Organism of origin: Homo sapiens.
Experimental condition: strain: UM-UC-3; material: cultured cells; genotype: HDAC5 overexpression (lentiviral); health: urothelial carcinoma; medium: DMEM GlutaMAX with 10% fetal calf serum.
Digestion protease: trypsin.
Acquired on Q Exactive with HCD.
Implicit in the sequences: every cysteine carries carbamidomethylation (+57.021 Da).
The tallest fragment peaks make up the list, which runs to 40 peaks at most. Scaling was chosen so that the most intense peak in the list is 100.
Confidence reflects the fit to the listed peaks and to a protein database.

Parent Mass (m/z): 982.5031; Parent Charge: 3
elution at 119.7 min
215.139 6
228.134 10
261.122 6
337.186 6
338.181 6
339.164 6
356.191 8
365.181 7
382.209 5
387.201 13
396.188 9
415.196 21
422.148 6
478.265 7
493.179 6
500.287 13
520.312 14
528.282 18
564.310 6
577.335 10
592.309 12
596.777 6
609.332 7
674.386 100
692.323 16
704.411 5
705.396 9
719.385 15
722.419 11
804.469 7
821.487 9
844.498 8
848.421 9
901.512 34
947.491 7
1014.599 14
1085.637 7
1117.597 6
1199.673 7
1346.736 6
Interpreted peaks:
- 520.312: y4
- 577.335: y5
- 674.386: y6
- 844.498: y8
- 901.512: y9
- 1014.599: y10
- 1085.637: y11
- 1199.673: y12
- 1346.736: y13
- 228.134: b2
- 356.191: b3
- 609.332: b6
- 722.419: b7
- 821.487: b8
- 338.181: b3-H2O
- 339.164: b3-NH3
- 396.188: b4-NH3
- 592.309: b6-NH3
- 704.411: b7-H2O
- 705.396: b7-NH3
- 804.469: b8-NH3
- 261.122: internal PY
- 382.209: internal VQGP
- 415.196: internal PGPY
- 422.148: internal CFN
- 528.282: internal PGPYI
Candidate peptides:
#1 QVQGPVLVEDTCLCFNALGGLPGPYIK [very high]
Mods: only the fixed ones
Elemental formula: C132H209N33O39S2
Explained intensity: 74%
Bond coverage: 14 of 26
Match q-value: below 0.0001
Taxon: Homo sapiens
Precursor neutral mass: 2944.487 Da